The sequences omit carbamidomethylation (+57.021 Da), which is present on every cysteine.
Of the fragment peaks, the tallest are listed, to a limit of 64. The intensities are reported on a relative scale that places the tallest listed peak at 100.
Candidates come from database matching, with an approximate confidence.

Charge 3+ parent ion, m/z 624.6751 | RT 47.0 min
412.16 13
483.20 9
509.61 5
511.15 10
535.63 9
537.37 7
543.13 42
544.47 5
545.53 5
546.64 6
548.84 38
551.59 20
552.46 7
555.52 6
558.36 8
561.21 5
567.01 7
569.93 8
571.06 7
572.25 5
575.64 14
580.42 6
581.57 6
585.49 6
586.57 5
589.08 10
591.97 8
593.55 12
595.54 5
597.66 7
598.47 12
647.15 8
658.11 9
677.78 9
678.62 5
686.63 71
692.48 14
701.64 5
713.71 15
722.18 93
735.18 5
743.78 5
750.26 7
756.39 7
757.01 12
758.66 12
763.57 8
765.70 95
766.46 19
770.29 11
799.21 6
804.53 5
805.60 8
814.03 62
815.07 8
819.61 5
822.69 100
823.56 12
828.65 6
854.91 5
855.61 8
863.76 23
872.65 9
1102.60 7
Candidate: (+27.99)-TVNSALRPNQAIRFEK
P(correct): 45%
Next best: T(+27.99)VNSALRPNQAIRFEK (40%); another sequence or form (15%)
Source protein: Complement C1q subcomponent subunit B (C1qb, P31721) | Taxon: Rattus norvegicus
Assignments, assuming the first:
- 412.16: b4-H2O
- 483.20: b5-H2O
- 548.84: y14³⁺
- 555.52: b10²⁺
- 647.15: b12²⁺
- 686.63: y11²⁺
- 692.48: y5
- 722.18: y12²⁺
- 763.57: y6
- 765.70: y13²⁺
- 770.29: b7
- 822.69: y14²⁺
- 863.76: b15²⁺ or y15-NH3²⁺
- 1102.60: y9

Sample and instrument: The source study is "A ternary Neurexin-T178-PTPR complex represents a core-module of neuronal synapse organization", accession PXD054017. The study's record names Mus musculus and Rattus norvegicus. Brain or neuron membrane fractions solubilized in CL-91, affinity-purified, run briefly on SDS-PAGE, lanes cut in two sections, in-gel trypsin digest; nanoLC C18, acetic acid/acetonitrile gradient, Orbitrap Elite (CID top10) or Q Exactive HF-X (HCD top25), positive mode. For digestion, trypsin was used. For these spectra the fragmentation method was CID. The fragment scans are low resolution (about ±0.5 m/z).